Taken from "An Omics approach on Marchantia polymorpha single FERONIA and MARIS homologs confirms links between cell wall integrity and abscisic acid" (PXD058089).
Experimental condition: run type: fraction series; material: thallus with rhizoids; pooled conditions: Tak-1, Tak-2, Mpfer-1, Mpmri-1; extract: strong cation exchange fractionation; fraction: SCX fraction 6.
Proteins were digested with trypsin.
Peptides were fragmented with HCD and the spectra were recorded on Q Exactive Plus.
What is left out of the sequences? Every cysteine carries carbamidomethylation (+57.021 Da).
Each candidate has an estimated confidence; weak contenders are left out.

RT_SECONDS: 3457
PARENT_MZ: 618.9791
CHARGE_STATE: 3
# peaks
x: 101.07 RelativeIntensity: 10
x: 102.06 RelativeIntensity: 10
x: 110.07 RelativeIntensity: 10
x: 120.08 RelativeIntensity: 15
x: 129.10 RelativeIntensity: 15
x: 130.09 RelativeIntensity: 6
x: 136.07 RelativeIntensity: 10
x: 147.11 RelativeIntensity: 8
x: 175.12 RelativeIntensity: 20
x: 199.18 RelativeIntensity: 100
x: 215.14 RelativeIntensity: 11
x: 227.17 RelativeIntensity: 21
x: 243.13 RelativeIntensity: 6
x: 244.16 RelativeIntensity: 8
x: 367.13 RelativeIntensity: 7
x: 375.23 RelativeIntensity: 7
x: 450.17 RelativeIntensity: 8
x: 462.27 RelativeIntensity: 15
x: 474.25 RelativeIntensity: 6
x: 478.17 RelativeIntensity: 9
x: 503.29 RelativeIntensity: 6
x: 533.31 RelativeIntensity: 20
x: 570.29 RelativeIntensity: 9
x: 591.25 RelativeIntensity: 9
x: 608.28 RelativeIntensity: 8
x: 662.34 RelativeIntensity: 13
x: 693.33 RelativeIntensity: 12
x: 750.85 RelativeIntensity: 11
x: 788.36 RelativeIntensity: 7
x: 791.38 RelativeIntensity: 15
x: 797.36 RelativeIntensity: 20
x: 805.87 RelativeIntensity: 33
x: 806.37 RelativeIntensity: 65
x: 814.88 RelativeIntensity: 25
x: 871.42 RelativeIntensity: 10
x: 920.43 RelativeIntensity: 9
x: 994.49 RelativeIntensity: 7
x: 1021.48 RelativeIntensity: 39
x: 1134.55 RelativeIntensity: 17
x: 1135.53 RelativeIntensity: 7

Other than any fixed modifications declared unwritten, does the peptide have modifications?
Negative.

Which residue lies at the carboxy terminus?
Arginine, R.

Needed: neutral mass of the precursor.
1853.915 Da, calculated as (m/z − 1.00728) × 3.

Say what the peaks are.
175.12 y1 +R; 375.23 y3 +SL; 462.27 y4 +S; 533.31 y5 +A; 662.34 y6 +E; 791.38 y7 +E; 920.43 y8 +E; 1021.48 y9 +T; 1134.55 y10 +L; 693.33 y12++ +NH; 750.85 y13++ +D; 814.88 y14++ +Q; 871.42 y15++ +I; 227.17 b2 +LI; 805.87 y14-H2O++; 806.37 y14-NH3++; 199.18 a2; 215.14 LT internal; 367.13 DNH internal; 101.07 imm(Q); 102.06 imm(E); 110.07 imm(H)

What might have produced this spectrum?
LIQDNHLTEEEASSLR
Est. probability: 0.99
Runners-up: none in contention

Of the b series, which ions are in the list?
b2.

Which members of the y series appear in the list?
y1, y3, y4, y5, y6, y7, y8, y9, y10, y12, y13, y14 and y15.

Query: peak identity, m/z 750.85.
Peak at m/z 750.85, assigned y13++: the last 13 residues (DNHLTEEEASSLR), charge 2+.